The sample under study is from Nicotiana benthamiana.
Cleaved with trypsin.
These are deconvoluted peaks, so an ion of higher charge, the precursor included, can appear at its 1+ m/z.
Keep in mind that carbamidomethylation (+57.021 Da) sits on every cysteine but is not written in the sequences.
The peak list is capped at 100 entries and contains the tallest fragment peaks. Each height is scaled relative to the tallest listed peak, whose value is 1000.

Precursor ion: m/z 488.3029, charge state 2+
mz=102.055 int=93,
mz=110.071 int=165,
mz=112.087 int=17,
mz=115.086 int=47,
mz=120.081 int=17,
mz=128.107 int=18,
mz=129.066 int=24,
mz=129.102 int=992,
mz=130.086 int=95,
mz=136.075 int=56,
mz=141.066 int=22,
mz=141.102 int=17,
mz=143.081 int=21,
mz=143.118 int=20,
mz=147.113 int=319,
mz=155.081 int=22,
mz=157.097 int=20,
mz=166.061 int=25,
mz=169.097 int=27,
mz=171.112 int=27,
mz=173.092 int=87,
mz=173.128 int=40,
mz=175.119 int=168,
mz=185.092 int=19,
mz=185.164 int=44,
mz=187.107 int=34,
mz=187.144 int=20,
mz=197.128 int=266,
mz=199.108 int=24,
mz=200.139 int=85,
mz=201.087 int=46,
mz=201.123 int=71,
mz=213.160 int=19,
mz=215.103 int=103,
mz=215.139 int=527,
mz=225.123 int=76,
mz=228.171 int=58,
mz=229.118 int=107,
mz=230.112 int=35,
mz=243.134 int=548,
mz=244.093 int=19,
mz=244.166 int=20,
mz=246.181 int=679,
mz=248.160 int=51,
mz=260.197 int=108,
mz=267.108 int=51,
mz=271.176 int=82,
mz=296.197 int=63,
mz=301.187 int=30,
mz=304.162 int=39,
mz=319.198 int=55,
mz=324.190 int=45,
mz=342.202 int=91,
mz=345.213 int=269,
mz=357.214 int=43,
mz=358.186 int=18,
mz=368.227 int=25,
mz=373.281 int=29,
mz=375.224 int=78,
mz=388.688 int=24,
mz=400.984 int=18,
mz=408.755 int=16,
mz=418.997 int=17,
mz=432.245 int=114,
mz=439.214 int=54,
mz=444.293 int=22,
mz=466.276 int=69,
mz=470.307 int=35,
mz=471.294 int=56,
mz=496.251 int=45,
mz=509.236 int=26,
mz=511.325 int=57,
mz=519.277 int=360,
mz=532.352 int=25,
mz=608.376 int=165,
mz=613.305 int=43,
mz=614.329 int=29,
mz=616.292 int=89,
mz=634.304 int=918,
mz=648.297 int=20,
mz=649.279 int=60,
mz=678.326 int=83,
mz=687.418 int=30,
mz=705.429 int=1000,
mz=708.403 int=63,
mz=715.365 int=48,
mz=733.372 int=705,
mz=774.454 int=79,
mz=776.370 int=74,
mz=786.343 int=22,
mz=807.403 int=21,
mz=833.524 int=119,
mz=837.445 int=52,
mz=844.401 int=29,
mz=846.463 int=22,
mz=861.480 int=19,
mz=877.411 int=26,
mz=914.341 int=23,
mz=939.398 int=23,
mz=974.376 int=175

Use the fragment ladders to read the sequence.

The precursor at m/z 488.3029, charge 2+, has a neutral mass of 974.591 Da.

Starting from water plus a proton (19.018), the y series reads from the C-terminus:
y1 147.113: +128.095 = K
y2 244.166: +97.053 = P
y3 301.187: +57.021 = G
y5 511.325: +210.138 = maybe L/I + P; order not shown
y6 608.376: +97.051 = P
y7 705.429: +97.053 = P
y8 833.524: +128.095 = K
Subtract the last y ion from the whole peptide (MH+): 142.07 = maybe A + A

b ladder as read from the N-terminus, with a proton (1.007) as the base:
b2 143.081: +142.074 = maybe A + A
b3 271.176: +128.095 = K
b4 368.227: +97.051 = P

That gives <142.074>KPP<210.138>GPK; these steps do not settle the rest.

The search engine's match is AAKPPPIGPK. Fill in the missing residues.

AA weighs 142.074, for the gap of 142.074.
PI weighs 210.137, for the gap of 210.138.
Calculated mass 974.591 Da; observed 974.591 Da.

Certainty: 99%
Fragment matches:
147.113: y1
244.166: y2
301.187: y3
511.325: y5
608.376: y6
705.429: y7
833.524: y8
143.081: b2
271.176: b3
368.227: b4
129.102: y1-H2O
130.086: y1-NH3
408.755: y8-NH3++
115.086: a2